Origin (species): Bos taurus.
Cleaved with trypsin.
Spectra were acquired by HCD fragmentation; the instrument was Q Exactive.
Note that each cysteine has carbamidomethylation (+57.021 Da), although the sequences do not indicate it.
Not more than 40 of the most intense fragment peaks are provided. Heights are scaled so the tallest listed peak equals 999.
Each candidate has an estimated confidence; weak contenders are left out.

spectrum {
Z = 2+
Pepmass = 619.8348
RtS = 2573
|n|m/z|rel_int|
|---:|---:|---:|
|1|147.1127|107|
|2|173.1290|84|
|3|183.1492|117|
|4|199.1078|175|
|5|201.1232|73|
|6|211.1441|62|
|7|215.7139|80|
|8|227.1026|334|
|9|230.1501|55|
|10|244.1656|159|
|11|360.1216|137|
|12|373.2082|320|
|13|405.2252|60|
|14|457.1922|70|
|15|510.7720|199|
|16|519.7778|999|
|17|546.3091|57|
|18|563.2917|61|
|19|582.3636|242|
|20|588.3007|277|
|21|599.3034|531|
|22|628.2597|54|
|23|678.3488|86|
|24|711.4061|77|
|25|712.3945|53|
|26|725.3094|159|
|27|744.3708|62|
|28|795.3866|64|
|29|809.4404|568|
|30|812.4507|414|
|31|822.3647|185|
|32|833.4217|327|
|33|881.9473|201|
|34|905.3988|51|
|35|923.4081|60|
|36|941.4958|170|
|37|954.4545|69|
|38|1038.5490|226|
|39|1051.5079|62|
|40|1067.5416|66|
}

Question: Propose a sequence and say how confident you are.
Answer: LSPETEPLGAPK (99%)

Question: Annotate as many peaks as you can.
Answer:
* 147.1127 = y1
* 173.1290 = a2
* 201.1232 = b2
* 244.1656 = y2
* 457.1922 = int(PETE)
* 510.7720 = y10-H2O^2+
* 519.7778 = y10^2+
* 563.2917 = y11^2+
* 582.3636 = y6
* 711.4061 = y7
* 812.4507 = y8
* 941.4958 = y9
* 1038.5490 = y10

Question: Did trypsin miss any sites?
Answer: Missed cleavages: none.

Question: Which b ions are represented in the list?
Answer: b2.

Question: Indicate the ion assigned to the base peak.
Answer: m/z 519.7778 is assigned as y10^2+, that is, the last 10 residues (PETEPLGAPK), charge 2+.

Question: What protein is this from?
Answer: Testis expressed 264 (TEX264, Q32L30), residues 289 to 300.